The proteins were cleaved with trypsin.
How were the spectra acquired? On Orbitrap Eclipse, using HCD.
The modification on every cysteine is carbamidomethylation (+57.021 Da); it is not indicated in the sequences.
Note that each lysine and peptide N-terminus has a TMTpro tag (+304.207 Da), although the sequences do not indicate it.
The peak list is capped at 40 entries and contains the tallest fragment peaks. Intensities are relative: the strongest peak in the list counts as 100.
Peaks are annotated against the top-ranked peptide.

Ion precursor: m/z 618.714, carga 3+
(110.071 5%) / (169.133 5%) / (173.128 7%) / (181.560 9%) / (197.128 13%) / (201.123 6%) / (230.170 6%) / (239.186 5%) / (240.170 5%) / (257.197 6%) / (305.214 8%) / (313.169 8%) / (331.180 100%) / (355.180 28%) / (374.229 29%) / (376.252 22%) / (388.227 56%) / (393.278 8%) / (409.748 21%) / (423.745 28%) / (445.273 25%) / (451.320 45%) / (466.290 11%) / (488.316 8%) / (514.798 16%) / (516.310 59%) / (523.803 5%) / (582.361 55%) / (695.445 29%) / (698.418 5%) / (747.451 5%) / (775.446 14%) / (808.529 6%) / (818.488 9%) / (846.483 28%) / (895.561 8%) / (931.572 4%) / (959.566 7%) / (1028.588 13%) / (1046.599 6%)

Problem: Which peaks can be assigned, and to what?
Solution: 305.214 is tag ion | 376.252 is b1+ | 451.320 is y1+ | 582.361 is y2+ | 695.445 is y3+ | 808.529 is y4+ | 818.488 is b5+ | 931.572 is b6+ | 1028.588 is b7-H2O+ | 1046.599 is b7+

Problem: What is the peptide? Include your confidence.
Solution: AVETLLDLIMK, 99%

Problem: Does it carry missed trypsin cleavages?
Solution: None present.

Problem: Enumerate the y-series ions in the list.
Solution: y1, y2, y3 and y4.

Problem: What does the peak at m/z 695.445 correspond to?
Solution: You are looking at y3+ at m/z 695.445, which corresponds to the last 3 residues (IMK), charge 1+.